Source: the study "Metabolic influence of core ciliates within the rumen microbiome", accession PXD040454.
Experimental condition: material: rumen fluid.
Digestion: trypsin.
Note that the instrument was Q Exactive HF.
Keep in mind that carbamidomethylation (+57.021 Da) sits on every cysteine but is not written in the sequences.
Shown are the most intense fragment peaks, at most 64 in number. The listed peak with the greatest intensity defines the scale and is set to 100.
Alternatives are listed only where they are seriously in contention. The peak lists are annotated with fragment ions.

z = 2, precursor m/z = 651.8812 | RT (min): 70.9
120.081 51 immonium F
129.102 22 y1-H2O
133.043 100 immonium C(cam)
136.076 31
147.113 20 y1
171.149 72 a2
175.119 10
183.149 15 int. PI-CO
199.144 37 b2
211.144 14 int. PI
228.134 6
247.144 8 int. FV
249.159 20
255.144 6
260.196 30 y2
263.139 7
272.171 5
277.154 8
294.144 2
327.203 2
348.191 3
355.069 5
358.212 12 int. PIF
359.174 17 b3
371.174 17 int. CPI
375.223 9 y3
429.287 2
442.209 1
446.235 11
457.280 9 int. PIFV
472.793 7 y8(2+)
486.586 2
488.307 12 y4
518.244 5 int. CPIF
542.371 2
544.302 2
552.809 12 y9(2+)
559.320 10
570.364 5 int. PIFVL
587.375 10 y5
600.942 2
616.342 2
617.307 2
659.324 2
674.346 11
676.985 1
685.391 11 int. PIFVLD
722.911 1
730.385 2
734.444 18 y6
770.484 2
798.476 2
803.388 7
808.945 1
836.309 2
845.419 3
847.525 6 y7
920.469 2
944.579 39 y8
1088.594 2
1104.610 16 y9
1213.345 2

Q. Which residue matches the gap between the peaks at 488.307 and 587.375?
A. Peak-to-peak difference 99.068; matches valine (V), residue mass 99.068.

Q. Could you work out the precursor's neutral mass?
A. The m/z less the proton mass (1.00728), all multiplied by 2, is 1301.748 Da.

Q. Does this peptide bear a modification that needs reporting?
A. No modification to report.

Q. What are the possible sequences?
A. {"VVCPIFVLDLK": 0.99}

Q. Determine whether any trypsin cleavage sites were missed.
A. No.

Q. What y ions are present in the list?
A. y1, y2, y3, y4, y5, y6, y7, y8 and y9.